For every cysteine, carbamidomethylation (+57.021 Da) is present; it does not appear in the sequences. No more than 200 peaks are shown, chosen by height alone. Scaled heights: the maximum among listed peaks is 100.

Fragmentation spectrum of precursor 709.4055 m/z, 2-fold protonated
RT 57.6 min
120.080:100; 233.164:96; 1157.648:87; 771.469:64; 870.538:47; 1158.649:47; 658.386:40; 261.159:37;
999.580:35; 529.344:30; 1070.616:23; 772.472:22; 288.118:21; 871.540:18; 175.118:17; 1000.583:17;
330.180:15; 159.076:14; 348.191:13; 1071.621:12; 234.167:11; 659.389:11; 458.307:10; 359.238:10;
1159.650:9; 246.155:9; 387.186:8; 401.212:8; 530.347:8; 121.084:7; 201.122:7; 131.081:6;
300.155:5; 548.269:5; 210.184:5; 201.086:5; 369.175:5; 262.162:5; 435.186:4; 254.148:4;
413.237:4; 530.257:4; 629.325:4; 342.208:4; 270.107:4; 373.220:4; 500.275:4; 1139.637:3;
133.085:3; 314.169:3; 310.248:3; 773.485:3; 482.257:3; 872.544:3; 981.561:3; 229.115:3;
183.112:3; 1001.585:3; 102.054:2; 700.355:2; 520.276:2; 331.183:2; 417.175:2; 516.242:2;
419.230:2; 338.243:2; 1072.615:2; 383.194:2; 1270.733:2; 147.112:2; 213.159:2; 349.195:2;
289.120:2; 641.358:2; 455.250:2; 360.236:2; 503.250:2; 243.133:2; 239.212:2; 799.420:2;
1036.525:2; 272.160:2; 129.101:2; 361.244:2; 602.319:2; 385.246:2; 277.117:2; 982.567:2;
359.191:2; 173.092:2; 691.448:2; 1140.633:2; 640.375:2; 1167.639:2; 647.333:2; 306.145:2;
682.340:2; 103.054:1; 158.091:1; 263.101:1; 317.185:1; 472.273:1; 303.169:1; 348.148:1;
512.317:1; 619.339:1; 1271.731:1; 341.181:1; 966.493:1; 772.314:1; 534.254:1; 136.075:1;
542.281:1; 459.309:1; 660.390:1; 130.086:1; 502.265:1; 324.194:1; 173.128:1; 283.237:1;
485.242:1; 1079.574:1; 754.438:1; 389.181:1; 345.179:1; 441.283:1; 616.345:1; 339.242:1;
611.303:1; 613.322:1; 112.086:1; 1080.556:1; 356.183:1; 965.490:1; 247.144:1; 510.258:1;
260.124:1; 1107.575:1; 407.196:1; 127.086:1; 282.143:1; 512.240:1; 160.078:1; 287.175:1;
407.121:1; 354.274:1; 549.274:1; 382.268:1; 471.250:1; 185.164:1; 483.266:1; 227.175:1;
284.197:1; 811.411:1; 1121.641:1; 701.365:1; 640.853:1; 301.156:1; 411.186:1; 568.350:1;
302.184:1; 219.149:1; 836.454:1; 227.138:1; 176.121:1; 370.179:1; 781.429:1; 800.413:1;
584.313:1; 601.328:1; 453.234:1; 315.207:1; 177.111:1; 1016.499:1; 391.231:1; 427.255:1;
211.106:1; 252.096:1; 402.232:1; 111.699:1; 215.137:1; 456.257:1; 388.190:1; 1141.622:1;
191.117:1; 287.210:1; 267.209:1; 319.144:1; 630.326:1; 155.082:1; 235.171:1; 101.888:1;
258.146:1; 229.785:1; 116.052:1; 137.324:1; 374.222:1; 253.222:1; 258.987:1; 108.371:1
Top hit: FLSAEVLEAVLAR [99%]
Modifications: none | Molecular formula: C65H108N16O19 | Theoretical neutral mass: 1416.7977 Da | Mass error: -0.9 ppm | Explained intensity: 86% | Bond coverage: 12 of 12 | Measured neutral mass: 1416.796 Da
Peak identities:
  102.054 imm E
  112.086 imm R-NH3
  120.080 imm F
  121.084 imm F M+1
  131.081 SA-CO internal
  158.091 y1-NH3
  159.076 SA internal
  160.078 SA internal M+1
  173.092 AE-CO internal
  173.128 LS-CO internal
  175.118 y1
  176.121 y1 M+1
  183.112 LS-H2O internal
  185.164 VL-CO internal
  201.086 AE internal
  201.122 LS internal
  213.159 VL internal
  215.137 LE-CO internal
  233.164 a2
  234.167 a2 M+1
  235.171 a2 M+2
  243.133 LE internal
  246.155 y2
  254.148 LSA-H2O internal
  261.159 b2
  262.162 b2 M+1
  270.107 SAE-H2O internal
  272.160 LSA internal
  282.143 AEV-H2O internal
  284.197 AVL internal
  288.118 SAE internal
  289.120 SAE internal M+1
  300.155 AEV internal
  301.156 AEV internal M+1
  314.169 LEA internal
  330.180 b3-H2O
  331.183 b3-H2O M+1
  342.208 y3-NH3
  348.191 b3
  349.195 b3 M+1
  359.238 y3
  387.186 SAEV internal
  388.190 SAEV internal M+1
  391.231 a4
  413.237 AEVL internal
  419.230 b4
  427.255 y8-NH3++
  441.283 y4-NH3
  458.307 y4
  459.309 y4 M+1
  512.317 y5-NH3
  520.276 a5
  529.344 y5
  530.257 b5-H2O
  530.347 y5 M+1
  548.269 b5
  549.274 b5 M+1
  619.339 a6
  629.325 b6-H2O
  630.326 b6-H2O M+1
  640.375 y6-H2O
  641.358 y6-NH3
  647.333 b6
  658.386 y6
  659.389 y6 M+1
  660.390 y6 M+2
  754.438 y7-NH3
  771.469 y7
  772.472 y7 M+1
  870.538 y8
  871.540 y8 M+1
  872.544 y8 M+2
  981.561 y9-H2O
  982.567 y9-H2O M+1
  999.580 y9
  1000.583 y9 M+1
  1001.585 y9 M+2
  1070.616 y10
  1071.621 y10 M+1
  1072.615 y10 M+2
  1139.637 y11-H2O
  1140.633 y11-H2O M+1
  1157.648 y11
  1158.649 y11 M+1
  1159.650 y11 M+2
  1270.733 y12
  1271.731 y12 M+1

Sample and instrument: Protease used: trypsin. Recorded on Q Exactive HF-X.